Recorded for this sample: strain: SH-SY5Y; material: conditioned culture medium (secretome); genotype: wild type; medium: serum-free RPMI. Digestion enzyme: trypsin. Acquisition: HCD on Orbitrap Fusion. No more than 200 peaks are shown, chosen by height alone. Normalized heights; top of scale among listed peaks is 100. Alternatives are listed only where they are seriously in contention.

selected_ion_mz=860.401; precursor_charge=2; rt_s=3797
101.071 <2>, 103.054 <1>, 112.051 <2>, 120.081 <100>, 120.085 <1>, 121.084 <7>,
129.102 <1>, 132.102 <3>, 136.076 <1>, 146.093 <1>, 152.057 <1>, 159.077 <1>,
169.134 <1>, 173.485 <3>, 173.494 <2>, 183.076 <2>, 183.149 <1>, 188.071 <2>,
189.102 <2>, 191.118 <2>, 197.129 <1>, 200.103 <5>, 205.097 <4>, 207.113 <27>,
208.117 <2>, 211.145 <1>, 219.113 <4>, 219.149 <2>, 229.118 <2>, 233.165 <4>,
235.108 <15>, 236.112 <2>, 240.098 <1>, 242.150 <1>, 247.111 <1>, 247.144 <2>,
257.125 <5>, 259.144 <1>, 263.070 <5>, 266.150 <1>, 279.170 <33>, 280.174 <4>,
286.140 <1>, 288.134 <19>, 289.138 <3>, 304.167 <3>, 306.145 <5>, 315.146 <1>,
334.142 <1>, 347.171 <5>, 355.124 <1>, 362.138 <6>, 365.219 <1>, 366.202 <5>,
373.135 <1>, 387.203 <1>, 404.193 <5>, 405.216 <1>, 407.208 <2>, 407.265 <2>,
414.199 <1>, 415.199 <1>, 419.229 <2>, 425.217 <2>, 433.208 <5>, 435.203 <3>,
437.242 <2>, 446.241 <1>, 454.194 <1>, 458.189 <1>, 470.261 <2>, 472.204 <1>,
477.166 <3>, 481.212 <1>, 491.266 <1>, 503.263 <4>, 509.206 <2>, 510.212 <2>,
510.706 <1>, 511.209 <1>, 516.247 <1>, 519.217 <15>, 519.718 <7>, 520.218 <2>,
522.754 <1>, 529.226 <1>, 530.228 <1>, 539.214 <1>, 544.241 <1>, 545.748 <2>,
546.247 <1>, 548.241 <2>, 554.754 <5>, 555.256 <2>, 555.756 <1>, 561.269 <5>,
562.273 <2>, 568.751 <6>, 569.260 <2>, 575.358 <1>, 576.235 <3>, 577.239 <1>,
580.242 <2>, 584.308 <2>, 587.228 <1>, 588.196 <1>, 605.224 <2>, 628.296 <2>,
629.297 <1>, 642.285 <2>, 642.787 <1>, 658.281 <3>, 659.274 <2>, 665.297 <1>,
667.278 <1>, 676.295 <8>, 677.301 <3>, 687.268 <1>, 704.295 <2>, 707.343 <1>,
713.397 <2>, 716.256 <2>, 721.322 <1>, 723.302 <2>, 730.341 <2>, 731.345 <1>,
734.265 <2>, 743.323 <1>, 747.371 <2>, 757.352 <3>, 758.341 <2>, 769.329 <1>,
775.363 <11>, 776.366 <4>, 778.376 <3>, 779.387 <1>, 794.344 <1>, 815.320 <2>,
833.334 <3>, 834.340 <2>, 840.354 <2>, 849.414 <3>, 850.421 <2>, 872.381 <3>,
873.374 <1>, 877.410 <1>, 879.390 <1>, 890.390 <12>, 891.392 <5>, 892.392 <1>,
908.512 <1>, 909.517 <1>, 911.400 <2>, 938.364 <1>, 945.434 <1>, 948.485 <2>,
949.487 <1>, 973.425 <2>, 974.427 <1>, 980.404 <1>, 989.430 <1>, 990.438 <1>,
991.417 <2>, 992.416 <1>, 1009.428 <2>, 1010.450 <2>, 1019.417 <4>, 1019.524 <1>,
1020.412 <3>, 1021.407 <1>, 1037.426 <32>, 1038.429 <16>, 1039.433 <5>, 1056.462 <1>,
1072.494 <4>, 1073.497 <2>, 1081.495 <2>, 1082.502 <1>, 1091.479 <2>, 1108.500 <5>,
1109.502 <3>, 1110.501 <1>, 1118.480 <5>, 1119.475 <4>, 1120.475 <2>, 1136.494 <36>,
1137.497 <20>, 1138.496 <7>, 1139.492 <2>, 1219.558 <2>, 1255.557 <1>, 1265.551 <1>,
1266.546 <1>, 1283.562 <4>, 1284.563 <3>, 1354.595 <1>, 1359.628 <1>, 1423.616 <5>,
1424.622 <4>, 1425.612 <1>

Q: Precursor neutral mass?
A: M = (m/z − 1.00728) × 2 = 1718.787 Da.

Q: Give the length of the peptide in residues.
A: Residues: 15.

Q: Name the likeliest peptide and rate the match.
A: FGVEQDVDM(+15.99)VFASFI (99%)

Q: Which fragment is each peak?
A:
101.071	immonium Q
120.081	immonium F
121.084	immonium F M+1
132.102	y1
159.077	int AS
191.118	int FA-CO
205.097	b2
207.113	int SF-CO
208.117	int SF-CO M+1
219.113	int FA
219.149	int VF-CO
229.118	int VE
235.108	int SF
236.112	int SF M+1
247.111	int M(+15.99)V
247.144	int VF
263.070	int DM(+15.99)
279.170	y2
280.174	y2 M+1
286.140	int GVE
288.134	int FAS-H2O
289.138	int FAS-H2O M+1
304.167	b3
306.145	int FAS
355.124	int EQD-H2O
362.138	int VDM(+15.99)
366.202	y3
373.135	int EQD
405.216	a4
414.199	int GVEQ
415.199	b4-H2O
419.229	y4-H2O
433.208	b4
437.242	y4
458.189	int QDVD
472.204	int VEQD
477.166	int DVDM(+15.99)
509.206	int DM(+15.99)VF
510.212	int DM(+15.99)VF M+1
544.241	b5-NH3
561.269	b5
562.273	b5 M+1
584.308	y5
658.281	b6-H2O
659.274	b6-NH3
676.295	b6
677.301	b6 M+1
747.371	a7
757.352	b7-H2O
758.341	b7-NH3
775.363	b7
776.366	b7 M+1
872.381	b8-H2O
890.390	b8
891.392	b8 M+1
892.392	b8 M+2
945.434	y8
973.425	b9-CH4SO
974.427	b9-CH4SO M+1
1009.428	a9
1019.417	b9-H2O
1020.412	b9-H2O M+1
1021.407	b9-H2O M+2
1037.426	b9
1038.429	b9 M+1
1039.433	b9 M+2
1072.494	b10-CH4SO
1073.497	b10-CH4SO M+1
1108.500	a10
1109.502	a10 M+1
1110.501	a10 M+2
1118.480	b10-H2O
1119.475	b10-H2O M+1
1120.475	b10-H2O M+2
1136.494	b10
1137.497	b10 M+1
1138.496	b10 M+2
1139.492	b10 M+3
1219.558	b11-CH4SO
1265.551	b11-H2O
1266.546	b11-NH3
1283.562	b11
1284.563	b11 M+1
1354.595	b12
1423.616	b13-H2O
1424.622	b13-H2O M+1